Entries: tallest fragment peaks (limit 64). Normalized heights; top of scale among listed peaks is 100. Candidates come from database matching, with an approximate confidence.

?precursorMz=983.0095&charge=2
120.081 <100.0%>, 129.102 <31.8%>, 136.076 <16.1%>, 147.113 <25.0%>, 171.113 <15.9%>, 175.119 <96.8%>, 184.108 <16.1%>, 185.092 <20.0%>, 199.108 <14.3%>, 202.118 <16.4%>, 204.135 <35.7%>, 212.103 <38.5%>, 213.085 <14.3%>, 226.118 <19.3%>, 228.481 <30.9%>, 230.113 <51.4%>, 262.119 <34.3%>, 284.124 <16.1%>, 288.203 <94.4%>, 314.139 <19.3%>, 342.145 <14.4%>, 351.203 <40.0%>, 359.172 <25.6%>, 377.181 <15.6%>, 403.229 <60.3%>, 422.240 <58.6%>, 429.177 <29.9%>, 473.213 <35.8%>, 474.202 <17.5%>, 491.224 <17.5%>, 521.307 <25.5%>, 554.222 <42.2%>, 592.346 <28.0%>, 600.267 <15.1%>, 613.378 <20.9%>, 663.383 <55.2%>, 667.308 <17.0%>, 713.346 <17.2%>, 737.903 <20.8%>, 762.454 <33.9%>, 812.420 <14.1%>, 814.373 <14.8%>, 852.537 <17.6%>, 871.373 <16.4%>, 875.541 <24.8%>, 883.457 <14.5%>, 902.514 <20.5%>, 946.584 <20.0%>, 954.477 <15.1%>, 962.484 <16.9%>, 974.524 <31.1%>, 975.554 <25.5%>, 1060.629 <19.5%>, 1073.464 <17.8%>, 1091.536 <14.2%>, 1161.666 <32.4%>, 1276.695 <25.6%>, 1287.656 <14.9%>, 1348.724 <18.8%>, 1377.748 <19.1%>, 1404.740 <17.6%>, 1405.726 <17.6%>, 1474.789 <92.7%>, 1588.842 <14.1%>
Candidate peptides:
- QTFNPTDTNALVAAVAFGK (confidence 0.99)
Calculated mass: 1964.0003 Da; Matched intensity: 56%; Backbone bonds with an ion: 17 of 18; Source protein: Mediator of RNA polymerase II transcription subunit 8 (MED8, Q96G25); Organism: Homo sapiens; Order taken from the database: Q1-T2
Matched peaks: {"y(1)": 147.113, "y(2)": 204.135, "y(3)": 351.203, "y(4)": 422.240, "y(5)": 521.307, "y(6)": 592.346, "y(7)": 663.383, "y(8)": 762.454, "y(9)": 875.541, "y(10)": 946.584, "y(11)": 1060.629, "y(12)": 1161.666, "y(13)": 1276.695, "y(14)": 1377.748, "y(15)": 1474.789, "y(15)^2+": 737.903, "y(16)": 1588.842, "b(2)": 230.113, "b(3)": 377.181, "b(4)": 491.224, "y(1)-H2O": 129.102, "b(2)-H2O": 212.103, "b(2)-NH3": 213.085, "b(3)-H2O": 359.172, "b(4)-H2O": 473.213, "b(4)-NH3": 474.202, "b(10)-NH3": 1073.464, "a(2)": 202.118, "internal VA": 171.113, "internal PT": 199.108, "internal FN": 262.119, "internal PTDTNA": 600.267, "Imm-F": 120.081}

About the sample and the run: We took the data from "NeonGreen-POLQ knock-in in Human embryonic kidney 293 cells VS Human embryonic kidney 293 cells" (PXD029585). The sample comes from Homo sapiens. Conditions of this sample: strain: HEK-293T; material: nuclear extract; extract: mNeonGreen-Trap immunoprecipitation. Peptides were generated by digestion with trypsin. Instrument: Orbitrap Exploris 480; fragmentation: HCD.